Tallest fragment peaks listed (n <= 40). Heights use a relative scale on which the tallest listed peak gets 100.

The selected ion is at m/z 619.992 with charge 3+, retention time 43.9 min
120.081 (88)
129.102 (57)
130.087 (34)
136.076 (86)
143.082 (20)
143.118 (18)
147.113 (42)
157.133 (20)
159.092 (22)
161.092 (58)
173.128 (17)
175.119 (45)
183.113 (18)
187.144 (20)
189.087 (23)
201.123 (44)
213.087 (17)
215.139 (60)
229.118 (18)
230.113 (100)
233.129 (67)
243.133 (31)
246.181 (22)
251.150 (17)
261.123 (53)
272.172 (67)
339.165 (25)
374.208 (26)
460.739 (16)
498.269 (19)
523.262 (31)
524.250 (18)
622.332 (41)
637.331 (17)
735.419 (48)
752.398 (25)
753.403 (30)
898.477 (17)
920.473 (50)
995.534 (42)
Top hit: TSDGTIHLLPGDELYVK
How sure: good
Could also be: none close
Modified residues: none | Elemental formula: C83H132N20O28 | Monoisotopic mass: 1856.9520 Da | Protein match: Acyl-coenzyme A diphosphatase NUDT19 (Nudt19, P11930) | Location: 277-293 | Species: Mus musculus | Neutral mass: 1856.954 Da
Marked peaks: 129.102 y1-H2O | 130.087 y1-NH3 | 136.076 immonium Y | 147.113 y1 | 161.092 a2 | 189.087 b2 | 246.181 y2 | 460.739 y8++ | 920.473 y8

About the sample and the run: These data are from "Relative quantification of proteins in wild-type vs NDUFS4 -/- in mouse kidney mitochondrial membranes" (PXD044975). Species: Mus musculus. The proteins were cleaved with trypsin. Mass spectrometer Q Exactive HF, fragmentation HCD.